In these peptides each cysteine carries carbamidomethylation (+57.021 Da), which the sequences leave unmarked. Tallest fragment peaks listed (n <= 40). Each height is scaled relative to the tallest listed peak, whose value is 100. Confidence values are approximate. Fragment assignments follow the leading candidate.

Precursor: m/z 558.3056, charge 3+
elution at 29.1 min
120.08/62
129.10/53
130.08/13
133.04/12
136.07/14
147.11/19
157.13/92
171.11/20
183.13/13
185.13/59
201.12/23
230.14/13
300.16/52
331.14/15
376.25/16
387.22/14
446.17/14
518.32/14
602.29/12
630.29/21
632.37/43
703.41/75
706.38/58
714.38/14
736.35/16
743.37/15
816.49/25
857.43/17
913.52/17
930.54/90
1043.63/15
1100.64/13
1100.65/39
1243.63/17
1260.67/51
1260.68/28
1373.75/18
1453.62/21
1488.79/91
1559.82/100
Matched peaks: y1-H2O = 129.10 | imm C(cam) = 133.04 | y1 = 147.11 | a2 = 157.13 | b2 = 185.13 | b3 = 300.16 | internal-ICG = 331.14 | y3 = 376.25 | internal-DICG = 446.17 | y5 = 518.32 | b6 = 630.29 | y6 = 632.37 | y7 = 703.41 | b7 = 743.37 | y8 = 816.49 | b8 = 857.43 | y9-NH3 = 913.52 | y9 = 930.54 | y10 = 1043.63 | y11 = 1100.65 | y12-NH3 = 1243.63 | y12 = 1260.67 | y13 = 1373.75 | y14 = 1488.79 | y15 = 1559.82
Proposed peptides:
* LADICGINLANAATKK (very high)
Modified residues: only the fixed ones
Calculated mass: 1671.8978 Da
Explained intensity: 75%
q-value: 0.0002
Source protein: dCTP pyrophosphatase 1 (E5676_scaffold434G001760, A0A5A7U4H7)
Position in protein: 89-104
Order not fixed by the main ion series: T14-K15

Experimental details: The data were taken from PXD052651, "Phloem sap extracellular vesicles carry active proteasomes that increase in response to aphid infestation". Sample from Cucumis melo var. momordica. Sample details: material: phloem sap extracellular vesicles. The protease here was trypsin. Acquired on TripleTOF 5600.